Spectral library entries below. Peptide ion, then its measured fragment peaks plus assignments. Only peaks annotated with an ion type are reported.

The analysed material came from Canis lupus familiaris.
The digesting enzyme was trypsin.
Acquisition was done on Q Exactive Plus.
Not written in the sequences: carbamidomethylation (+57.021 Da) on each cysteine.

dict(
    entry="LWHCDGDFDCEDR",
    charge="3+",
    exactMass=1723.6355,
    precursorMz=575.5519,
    peak_list=[(120.081,999,"Imm-F"),(133.043,110,"Imm-C(cam)"),(159.091,70,"Imm-W"),(175.119,525,"y1"),(272.174,32,"a2"),(290.113,42,"y4++"),(290.146,227,"y2"),(405.109,30,"int. DCE"),(413.126,49,"int. HCD"),(419.186,176,"y3"),(437.229,183,"b3"),(448.113,60,"int. CDGD"),(470.146,30,"int. HCDG"),(579.219,542,"y4"),(599.207,31,"int. WHCD"),(694.245,397,"y5"),(841.312,92,"y6"),(884.335,206,"b7")]
)
Est. probability: 99%

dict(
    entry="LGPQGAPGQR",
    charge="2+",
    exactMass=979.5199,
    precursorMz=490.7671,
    peak_list=[(70.066,999,"Imm-P"),(86.097,476,"Imm-L/I"),(101.071,244,"Imm-Q"),(127.087,134,"int. GP-CO"),(129.066,26,"int. GA"),(143.118,32,"a2"),(155.081,110,"int. GP"),(171.112,55,"b2"),(175.119,150,"y1"),(186.087,35,"int. QG"),(198.124,121,"int. PQ-CO"),(226.118,363,"int. PQ"),(283.140,159,"int. GPQ"),(354.177,63,"int. PQGA"),(357.187,28,"y7++"),(360.198,38,"y3"),(397.201,206,"y8-NH3++"),(405.715,371,"y8++"),(434.224,39,"y9++"),(457.252,508,"y4"),(528.288,114,"y5"),(585.310,959,"y6"),(696.345,185,"y7-NH3"),(713.364,357,"y7"),(810.416,67,"y8"),(867.440,77,"y9")]
)
Est. probability: 99%

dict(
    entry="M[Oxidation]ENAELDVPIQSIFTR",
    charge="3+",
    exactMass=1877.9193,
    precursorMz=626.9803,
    peak_list=[(169.133,19,"int. VP-CO"),(173.092,22,"int. AE-CO"),(175.119,265,"y1"),(183.149,715,"int. PI-CO"),(186.088,48,"int. NA"),(197.128,46,"int. VP"),(201.088,32,"int. AE"),(201.123,63,"int. SI"),(211.144,242,"int. PI"),(213.089,20,"b2-CH4SO"),(216.098,36,"int. QS"),(221.129,23,"int. FT-CO"),(229.118,135,"int. LD"),(242.150,43,"int. IQ"),(249.091,48,"a2"),(249.123,40,"int. FT"),(259.141,65,"y2-NH3"),(276.167,65,"y2"),(277.086,185,"b2"),(311.170,50,"int. IQS-H2O"),(315.129,47,"int. ENA"),(327.130,34,"b3-CH4SO"),(328.186,40,"int. LDV"),(329.182,28,"int. IQS"),(339.201,151,"int. PIQ"),(348.193,22,"int. SIF"),(391.128,181,"b3"),(398.167,48,"b4-CH4SO"),(423.235,170,"y3"),(426.236,47,"int. PIQS"),(434.168,25,"a4"),(462.165,205,"b4"),(472.768,27,"y8-NH3++"),(536.318,117,"y4"),(591.207,233,"b5"),(623.352,538,"y5"),(687.271,29,"b6-NH3"),(704.288,50,"b6"),(751.410,999,"y6"),(819.319,268,"b7"),(864.493,333,"y7"),(900.374,42,"b8-H2O"),(918.394,59,"b8"),(944.528,51,"y8-NH3"),(961.545,959,"y8")]
)
Est. probability: 99%

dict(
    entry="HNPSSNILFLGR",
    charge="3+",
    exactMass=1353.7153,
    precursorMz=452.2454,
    peak_list=[(110.072,695,"Imm-H"),(112.087,85,"Imm-R-NH3"),(120.081,791,"Imm-F"),(143.118,175,"int. LG-CO"),(171.113,74,"int. LG"),(175.119,640,"y1"),(199.180,108,"int. IL-CO"),(200.139,301,"int. NI-CO"),(209.595,50,"b4-H2O++"),(218.601,52,"b4++"),(227.175,41,"int. IL"),(228.135,67,"int. NI"),(232.140,187,"y2"),(252.109,792,"b2"),(345.224,368,"y3"),(386.166,79,"int. NPSS"),(436.193,100,"b4"),(492.293,999,"y4"),(499.252,51,"int. PSSNI"),(505.215,111,"b5-H2O"),(605.377,576,"y5"),(637.268,489,"b6"),(722.357,78,"a7"),(750.352,220,"b7")]
)
Est. probability: 99%

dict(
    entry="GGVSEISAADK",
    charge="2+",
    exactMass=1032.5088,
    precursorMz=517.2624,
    peak_list=[(72.081,999,"Imm-V"),(84.081,148,"Imm-K-NH3"),(86.097,400,"Imm-L/I"),(87.056,85,"a2"),(88.040,99,"Imm-D"),(101.107,17,"Imm-K"),(102.055,81,"Imm-E"),(115.050,45,"b2"),(129.102,300,"y1-H2O"),(147.113,204,"y1"),(157.097,46,"int. GV"),(159.076,49,"int. SA"),(159.113,34,"int. VS-CO"),(173.128,36,"int. IS-CO"),(186.124,63,"a3"),(187.107,41,"int. VS"),(189.088,55,"int. SE-CO"),(201.123,31,"int. IS"),(214.118,90,"b3"),(217.082,107,"int. SE"),(230.114,36,"int. SAA"),(258.110,13,"int. AAD"),(262.140,110,"y2"),(301.151,32,"b4"),(312.153,20,"int. SEI-H2O"),(330.167,19,"int. SEI"),(333.176,114,"y3"),(345.142,41,"int. SAAD"),(404.213,66,"y4"),(412.182,16,"b5-H2O"),(491.246,181,"y5"),(604.331,142,"y6"),(733.375,70,"y7"),(820.404,207,"y8")]
)
Est. probability: 99%

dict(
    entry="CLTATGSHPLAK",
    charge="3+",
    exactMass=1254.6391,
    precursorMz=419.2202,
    peak_list=[(110.072,421,"Imm-H"),(129.102,613,"y1-H2O"),(133.043,420,"a1"),(147.113,419,"y1"),(214.647,50,"y4++"),(218.150,332,"y2"),(246.127,999,"a2"),(274.121,104,"b2"),(282.119,45,"int. GSH"),(282.181,104,"int. PLA"),(331.234,55,"y3"),(355.204,51,"y7++"),(375.170,44,"b3"),(383.167,73,"int. TGSH"),(428.287,454,"y4"),(454.204,35,"b9-H2O++"),(565.344,27,"y5"),(709.400,117,"y7"),(810.446,111,"y8"),(881.486,33,"y9")]
)
Est. probability: 99%